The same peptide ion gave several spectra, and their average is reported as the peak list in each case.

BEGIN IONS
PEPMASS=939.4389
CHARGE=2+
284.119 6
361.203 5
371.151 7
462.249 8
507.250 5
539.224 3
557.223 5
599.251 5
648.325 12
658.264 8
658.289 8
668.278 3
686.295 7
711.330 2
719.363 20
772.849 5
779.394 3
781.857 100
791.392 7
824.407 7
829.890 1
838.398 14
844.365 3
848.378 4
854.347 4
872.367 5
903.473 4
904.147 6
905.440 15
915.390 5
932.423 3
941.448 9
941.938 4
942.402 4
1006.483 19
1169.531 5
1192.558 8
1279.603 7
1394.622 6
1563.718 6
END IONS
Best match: DSLPADSWTWAWTDVK
Confidence: very high, 99%
Formula: C87H120N20O27
Theoretical neutral mass: 1876.8632 Da
Cleavages seen: 11 of 15
Stretches of unproven order: D1-S2, P4-A5, D14-K16
Labelled peaks:
mz,ion
284.119,internal PAD
361.203,y3
371.151,internal PADS
462.249,y4
557.223,internal PADSW
648.325,y5
658.289,a7
668.278,b7-H2O
686.295,b7
719.363,y6
772.849,y13-H2O++
781.857,y13++
829.890,y14-NH3++
838.398,y14++
844.365,a8
854.347,b8-H2O
872.367,b8
905.440,y7
1006.483,y8
1192.558,y9
1279.603,y10
1394.622,y11

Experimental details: The sample analysed here came from Zea mays. Fragmentation | CID.